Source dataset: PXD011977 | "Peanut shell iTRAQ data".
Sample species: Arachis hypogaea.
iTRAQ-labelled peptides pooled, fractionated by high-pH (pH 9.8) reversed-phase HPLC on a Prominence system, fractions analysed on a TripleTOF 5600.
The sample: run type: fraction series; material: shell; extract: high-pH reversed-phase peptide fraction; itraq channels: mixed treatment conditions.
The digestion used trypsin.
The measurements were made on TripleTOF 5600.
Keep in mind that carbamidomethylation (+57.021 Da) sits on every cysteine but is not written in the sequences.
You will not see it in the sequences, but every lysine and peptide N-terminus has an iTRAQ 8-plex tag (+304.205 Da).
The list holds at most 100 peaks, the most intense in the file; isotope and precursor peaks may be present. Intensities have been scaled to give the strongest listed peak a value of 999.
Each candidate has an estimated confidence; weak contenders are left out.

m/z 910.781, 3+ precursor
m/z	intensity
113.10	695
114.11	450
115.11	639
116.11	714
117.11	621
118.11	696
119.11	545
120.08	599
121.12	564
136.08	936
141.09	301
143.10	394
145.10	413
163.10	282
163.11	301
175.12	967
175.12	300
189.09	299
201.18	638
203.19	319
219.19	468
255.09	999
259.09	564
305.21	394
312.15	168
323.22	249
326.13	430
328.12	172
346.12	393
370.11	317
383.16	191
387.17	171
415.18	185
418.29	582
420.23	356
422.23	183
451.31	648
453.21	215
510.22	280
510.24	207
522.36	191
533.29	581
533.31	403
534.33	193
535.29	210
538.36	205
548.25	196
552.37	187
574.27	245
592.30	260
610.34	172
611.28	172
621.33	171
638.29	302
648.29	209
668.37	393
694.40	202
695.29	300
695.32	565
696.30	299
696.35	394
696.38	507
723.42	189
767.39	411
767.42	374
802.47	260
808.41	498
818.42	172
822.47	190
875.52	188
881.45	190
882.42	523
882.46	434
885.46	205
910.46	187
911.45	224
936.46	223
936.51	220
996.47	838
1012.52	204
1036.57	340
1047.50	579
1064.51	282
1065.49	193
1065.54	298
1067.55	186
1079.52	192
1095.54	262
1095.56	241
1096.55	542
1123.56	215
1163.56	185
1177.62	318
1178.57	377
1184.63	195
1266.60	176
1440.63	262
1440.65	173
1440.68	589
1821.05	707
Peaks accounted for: tag reporter (113.10) | tag reporter (114.11) | tag reporter (115.11) | tag reporter (116.11) | tag reporter (117.11) | tag reporter (118.11) | tag reporter (119.11) | tag reporter (121.12) | Imm-Y (136.08) | y_1 (175.12) | whole tag (305.21) | int SEE (346.12) | y_3 (453.21) | y_4 (510.22) | b_3 (533.29) | y_5 (638.29) | y_6 (695.32) | b_5 (767.39) | y_7 (808.41) | y_14^2 (818.42) | b_6 (882.42) | y_8 (936.46) | b_7 (996.47) | y_9-NH3 (1047.50) | y_9 (1064.51) | b_8 (1095.54) | y_10 (1177.62) | b_11 (1440.65)
Proposed sequence: GGNYADNVSEELLQQIGQGYDR
P(correct): 0.99
PTMs: only the fixed ones
Elemental formula: C109[13C]7H180N33[15N]O42
Matched intensity: 38%
Cleavages seen: 15 of 21
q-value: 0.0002
Measured neutral mass: 2729.321 Da
Residues the ladder does not order: G1-N3, Y4-A5, S9-E11, Y20-D21